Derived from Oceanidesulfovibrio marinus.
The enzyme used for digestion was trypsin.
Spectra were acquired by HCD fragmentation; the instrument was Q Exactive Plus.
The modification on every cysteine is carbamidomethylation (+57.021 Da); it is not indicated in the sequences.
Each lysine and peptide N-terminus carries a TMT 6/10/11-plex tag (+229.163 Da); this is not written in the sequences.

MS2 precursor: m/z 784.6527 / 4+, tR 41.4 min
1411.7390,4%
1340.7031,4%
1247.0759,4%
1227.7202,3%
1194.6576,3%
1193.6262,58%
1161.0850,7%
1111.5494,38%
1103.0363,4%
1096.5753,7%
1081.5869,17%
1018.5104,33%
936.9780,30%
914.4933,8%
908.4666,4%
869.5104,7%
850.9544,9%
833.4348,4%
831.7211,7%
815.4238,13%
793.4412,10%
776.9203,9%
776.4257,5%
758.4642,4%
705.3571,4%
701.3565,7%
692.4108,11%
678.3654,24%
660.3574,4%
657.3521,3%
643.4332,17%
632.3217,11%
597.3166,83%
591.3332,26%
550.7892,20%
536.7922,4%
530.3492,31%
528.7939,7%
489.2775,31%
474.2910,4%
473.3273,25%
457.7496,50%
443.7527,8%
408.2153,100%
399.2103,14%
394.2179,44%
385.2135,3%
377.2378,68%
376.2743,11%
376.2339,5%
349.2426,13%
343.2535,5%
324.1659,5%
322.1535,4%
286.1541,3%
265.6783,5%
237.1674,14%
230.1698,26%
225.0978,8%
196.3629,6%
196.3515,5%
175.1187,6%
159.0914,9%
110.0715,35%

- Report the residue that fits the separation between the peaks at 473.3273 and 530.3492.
  Gap of 57.0219 observed, consistent with residue mass 57.0215 for glycine (G).

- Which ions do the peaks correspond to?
  376.2743 y1
473.3273 y2
237.1674 y2^2+
530.3492 y3
265.6783 y3^2+
643.4332 y4
758.4642 y5
1227.7202 y10
692.4108 y11^2+
793.4412 y13^2+
850.9544 y14^2+
908.4666 y15^2+
936.9780 y16^2+
1018.5104 y17^2+
1111.5494 y18^2+
1161.0850 y19^2+
591.3332 b3
678.3654 b4
815.4238 b5
408.2153 b5^2+
914.4933 b6
457.7496 b6^2+
550.7892 b7^2+
632.3217 b8^2+
1247.0759 b20^2+
831.7211 b20^3+
1103.0363 y18-NH3^2+
660.3574 b4-H2O
399.2103 b5-H2O^2+
225.0978 int. SH
286.1541 int. VW
324.1659 int. SHV
110.0715 imm(H)
159.0914 imm(W)
230.1698 tag ion

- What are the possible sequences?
  VFDSHVWYGDDSDRPTVATDLGPK [very high, 98%]
Another precursor seems to contribute: FPPNLAPDISNR/2 at m/z 785.43, with y1 175.1187, b2 474.2910, y4 489.2775, y6 701.3565, b6 869.5104, b8 1081.5869, y10 1096.5753, y11 1193.6262